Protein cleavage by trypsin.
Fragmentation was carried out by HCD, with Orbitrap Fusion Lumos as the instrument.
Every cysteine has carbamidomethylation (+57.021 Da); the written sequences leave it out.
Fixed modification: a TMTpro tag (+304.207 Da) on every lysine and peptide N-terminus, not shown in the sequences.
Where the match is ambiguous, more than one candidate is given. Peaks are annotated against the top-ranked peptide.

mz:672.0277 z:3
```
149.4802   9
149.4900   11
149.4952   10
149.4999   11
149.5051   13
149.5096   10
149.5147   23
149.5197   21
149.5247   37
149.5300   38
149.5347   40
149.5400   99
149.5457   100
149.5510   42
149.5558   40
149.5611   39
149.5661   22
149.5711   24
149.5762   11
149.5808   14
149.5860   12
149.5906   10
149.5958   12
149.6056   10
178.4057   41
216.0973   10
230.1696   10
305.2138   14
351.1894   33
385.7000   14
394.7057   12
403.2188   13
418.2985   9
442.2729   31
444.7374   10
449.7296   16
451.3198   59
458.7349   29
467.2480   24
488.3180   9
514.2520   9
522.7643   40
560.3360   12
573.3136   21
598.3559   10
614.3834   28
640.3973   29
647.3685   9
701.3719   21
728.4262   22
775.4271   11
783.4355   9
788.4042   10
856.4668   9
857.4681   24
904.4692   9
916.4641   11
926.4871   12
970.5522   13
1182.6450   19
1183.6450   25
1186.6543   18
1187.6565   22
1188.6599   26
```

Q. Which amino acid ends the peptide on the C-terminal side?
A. K, lysine.

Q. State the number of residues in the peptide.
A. Number of residues: 11.

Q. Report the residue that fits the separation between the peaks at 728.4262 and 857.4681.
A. Gap: 129.0419 | Match: glutamate (E) | Residue mass: 129.0426

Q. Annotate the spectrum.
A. 451.32 y1; 614.38 y2; 728.43 y3; 857.47 y4; 970.55 y5; 442.27 b1; 573.31 b2; 701.37 b3; 351.19 b3²⁺; 788.40 b4; 394.71 b4²⁺; 916.46 b5; 458.73 b5²⁺; 522.76 b6²⁺; 385.70 b4-H2O²⁺; 449.73 b5-H2O²⁺; 514.25 b6-NH3²⁺; 305.21 tag ion

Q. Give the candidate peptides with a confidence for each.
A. HMQSQQLENYK, almost certain

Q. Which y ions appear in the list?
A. y1, y2, y3, y4 and y5.

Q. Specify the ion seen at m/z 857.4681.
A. The annotation at m/z 857.4681 is y4, which stands for the last 4 residues (ENYK), charge 1+.

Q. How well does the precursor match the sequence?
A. m/z (calc) = 672.0272; error = +0.7 ppm.

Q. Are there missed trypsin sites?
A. It has none.